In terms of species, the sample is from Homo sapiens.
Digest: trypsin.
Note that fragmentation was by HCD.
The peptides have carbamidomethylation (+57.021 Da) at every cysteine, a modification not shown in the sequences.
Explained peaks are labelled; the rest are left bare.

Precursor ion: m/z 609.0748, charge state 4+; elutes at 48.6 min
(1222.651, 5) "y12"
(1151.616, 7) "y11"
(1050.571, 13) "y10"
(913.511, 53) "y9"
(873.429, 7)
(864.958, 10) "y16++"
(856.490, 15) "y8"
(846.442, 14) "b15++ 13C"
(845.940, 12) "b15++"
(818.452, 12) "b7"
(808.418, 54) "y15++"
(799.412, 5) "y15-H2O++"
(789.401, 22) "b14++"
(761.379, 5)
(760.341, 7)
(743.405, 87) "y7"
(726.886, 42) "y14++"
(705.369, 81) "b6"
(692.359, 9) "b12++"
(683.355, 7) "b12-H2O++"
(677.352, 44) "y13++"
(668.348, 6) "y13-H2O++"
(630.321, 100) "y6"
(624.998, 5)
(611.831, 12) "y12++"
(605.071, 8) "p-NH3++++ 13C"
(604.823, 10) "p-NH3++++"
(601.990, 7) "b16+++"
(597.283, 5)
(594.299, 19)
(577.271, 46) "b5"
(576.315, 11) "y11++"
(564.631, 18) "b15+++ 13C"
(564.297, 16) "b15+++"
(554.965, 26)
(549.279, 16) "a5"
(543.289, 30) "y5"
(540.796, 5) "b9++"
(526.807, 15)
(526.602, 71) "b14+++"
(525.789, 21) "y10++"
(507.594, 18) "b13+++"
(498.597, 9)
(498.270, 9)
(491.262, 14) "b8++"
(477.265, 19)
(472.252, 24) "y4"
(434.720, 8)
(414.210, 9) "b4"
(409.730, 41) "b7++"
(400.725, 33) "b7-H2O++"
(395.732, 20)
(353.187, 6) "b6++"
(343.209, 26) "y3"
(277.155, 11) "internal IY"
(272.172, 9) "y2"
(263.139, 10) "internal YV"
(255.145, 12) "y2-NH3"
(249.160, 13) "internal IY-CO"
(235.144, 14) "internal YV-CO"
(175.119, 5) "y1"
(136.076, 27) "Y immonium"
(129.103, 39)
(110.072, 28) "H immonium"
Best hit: ERGAYKIYVMATHGILSAEAPR
P(correct): 98%
Elemental formula: C108H173N31O31S; Precursor error: +2.7 ppm; Bond coverage: 18 of 21; Taxon: Homo sapiens; Precursor neutral mass: 2432.270 Da; Residues whose order the peaks leave open: E1-A4